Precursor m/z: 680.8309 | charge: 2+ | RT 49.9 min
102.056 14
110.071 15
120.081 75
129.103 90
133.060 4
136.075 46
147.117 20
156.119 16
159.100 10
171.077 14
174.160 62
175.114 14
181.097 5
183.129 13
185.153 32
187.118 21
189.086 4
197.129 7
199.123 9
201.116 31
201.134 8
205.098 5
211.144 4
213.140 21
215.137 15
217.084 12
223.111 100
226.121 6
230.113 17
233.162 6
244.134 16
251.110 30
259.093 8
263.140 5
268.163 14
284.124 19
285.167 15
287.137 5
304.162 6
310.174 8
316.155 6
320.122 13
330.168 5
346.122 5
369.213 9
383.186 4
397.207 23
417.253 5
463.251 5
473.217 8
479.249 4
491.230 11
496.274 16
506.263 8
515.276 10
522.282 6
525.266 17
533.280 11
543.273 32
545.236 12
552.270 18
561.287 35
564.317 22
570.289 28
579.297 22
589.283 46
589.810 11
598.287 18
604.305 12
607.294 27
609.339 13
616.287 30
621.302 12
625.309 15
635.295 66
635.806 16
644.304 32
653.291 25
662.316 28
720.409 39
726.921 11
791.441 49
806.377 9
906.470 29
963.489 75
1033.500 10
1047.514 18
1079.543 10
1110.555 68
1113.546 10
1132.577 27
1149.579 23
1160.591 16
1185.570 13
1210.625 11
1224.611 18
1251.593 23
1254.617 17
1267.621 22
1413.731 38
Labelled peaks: 304.162 y2+; 417.253 y3+; 564.317 y4+; 720.409 y6+; 791.441 y7+; 906.470 y8+; 963.489 y9+; 1110.555 y10+; 287.137 y2-NH3+; 223.111 a2+; 320.122 internal-FGD; 102.056 immonium E; 120.081 immonium F; 136.075 immonium Y
Sequence: SYFGDAGVFLER
Probability correct: 99%
Elemental formula: C63H89N15O19
Precursor mass error: +1.0 ppm
Residues whose order the peaks leave open: S1-Y2, G7-V8, E11-R12

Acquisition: The enzyme used for digestion was trypsin.